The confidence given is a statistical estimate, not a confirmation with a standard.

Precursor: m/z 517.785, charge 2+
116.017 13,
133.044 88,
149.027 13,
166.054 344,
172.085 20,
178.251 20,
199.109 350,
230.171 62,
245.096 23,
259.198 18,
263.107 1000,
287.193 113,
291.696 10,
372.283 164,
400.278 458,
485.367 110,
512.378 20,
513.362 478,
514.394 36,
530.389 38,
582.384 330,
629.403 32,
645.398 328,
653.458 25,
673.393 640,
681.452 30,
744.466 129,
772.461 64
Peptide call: [TMT6plex]-GLIC[Carbamidomethyl]VPM[Oxidation] (firm, 99%)
Modified residues: a TMT 6/10/11-plex tag on the N-terminus, carbamidomethylation on C4 and oxidation on M7; Theoretical neutral mass: 1033.5503 Da; Backbone bonds with an ion: 6 of 6; Protein match: Riboflavin biosynthesis protein RibBA (ribBA, B8FXB5); Residues: 56-62; Organism: Desulfitobacterium hafniense; Neutral mass: 1033.555 Da; Termini: one end was not made by the enzyme; Order taken from the database: none
Identified fragments:
ion	m/z
y2	263.107
b4	673.393
b3	513.362
b2	400.278
y2-CH4SO	199.109
y1	166.054
a4	645.398
a2	372.283
a5	744.466
b1	287.193
a3	485.367
imm C(cam)	133.044
b5	772.461
cleaved tag	230.171
y2-H2O	245.096
a1	259.198

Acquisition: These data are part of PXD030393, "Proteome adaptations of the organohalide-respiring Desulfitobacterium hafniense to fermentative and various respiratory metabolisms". Sampled organism(s): Desulfitobacterium hafniense DCB-2. Experimental condition: strain: DCB-2; material: cells; extract: OFF-Gel peptide fraction; fraction: 04. Protease used: trypsin. Fragmentation was carried out by HCD, with Orbitrap Fusion Lumos as the instrument.